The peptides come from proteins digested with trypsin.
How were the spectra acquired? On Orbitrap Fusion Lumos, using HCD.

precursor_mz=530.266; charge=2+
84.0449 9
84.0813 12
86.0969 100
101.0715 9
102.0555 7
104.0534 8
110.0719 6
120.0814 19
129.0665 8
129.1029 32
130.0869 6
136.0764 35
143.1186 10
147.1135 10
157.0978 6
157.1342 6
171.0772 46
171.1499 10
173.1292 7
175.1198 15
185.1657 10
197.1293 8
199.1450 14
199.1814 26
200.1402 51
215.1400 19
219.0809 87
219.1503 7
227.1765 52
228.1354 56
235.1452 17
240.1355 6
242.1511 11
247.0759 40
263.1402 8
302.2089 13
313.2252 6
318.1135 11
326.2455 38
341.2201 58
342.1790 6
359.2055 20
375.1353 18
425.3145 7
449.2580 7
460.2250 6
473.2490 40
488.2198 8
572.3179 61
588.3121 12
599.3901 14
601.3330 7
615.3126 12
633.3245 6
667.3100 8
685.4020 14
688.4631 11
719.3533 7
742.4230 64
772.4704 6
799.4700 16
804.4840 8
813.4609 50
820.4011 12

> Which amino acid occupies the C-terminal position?
R (arginine).

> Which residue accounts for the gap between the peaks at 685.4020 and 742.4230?
gap=57.0210; residue=glycine (G); residue mass=57.0215

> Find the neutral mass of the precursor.
Neutral mass: 1058.517 Da; formula: (m/z − 1.00728) × 2.

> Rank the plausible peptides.
DMAGLVNPSR, probability 99%

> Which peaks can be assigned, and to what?
86.0969 is imm. L/I, 101.0715 is AG-CO internal, 104.0534 is imm. M, 129.0665 is AG internal, 175.1198 is y1, 219.0809 is a2, 242.1511 is AGL internal, 247.0759 is b2, 318.1135 is b3, 341.2201 is AGLV internal, 342.1790 is y3-NH3, 359.2055 is y3, 375.1353 is b4, 460.2250 is a5, 473.2490 is y4, 488.2198 is b5, 572.3179 is y5, 685.4020 is y6, 742.4230 is y7, 813.4609 is y8

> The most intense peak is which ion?
The signal at m/z 86.0969 corresponds to imm. L/I, namely the immonium ion of leucine or isoleucine.

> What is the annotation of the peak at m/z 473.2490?
m/z 473.2490 represents y4, namely the last 4 residues (NPSR), charge 1+.

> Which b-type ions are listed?
b2, b3, b4 and b5.